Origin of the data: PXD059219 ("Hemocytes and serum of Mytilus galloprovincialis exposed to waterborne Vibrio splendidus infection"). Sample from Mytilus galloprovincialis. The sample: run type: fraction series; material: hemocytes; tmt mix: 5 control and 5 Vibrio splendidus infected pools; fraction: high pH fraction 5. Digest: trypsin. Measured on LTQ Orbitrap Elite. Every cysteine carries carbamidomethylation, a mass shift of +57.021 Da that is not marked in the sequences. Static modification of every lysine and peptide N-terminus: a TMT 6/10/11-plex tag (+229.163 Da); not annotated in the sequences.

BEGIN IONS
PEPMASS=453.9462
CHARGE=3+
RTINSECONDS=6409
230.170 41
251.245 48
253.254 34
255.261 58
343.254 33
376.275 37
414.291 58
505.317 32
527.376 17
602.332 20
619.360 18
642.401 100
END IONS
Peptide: IALDVNEK
Estimated probability: 0.99
Runners-up: none in contention
Modified residues: only the fixed ones
Formula: C55[13C]8H108N12[15N]2O18
Calculated monoisotopic mass: 1358.8175 Da
Error: -0.5 ppm
Explained intensity: 72%
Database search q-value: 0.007
Protein: EF-hand domain-containing protein (MGAL_10B081051, A0A8B6GHX8)
Observed mass: 1358.817 Da
Assignments: 230.170 -> whole tag | 343.254 -> b1 | 376.275 -> y1 | 414.291 -> b2 | 505.317 -> y2 | 527.376 -> b3 | 602.332 -> y3-NH3 | 619.360 -> y3 | 642.401 -> b4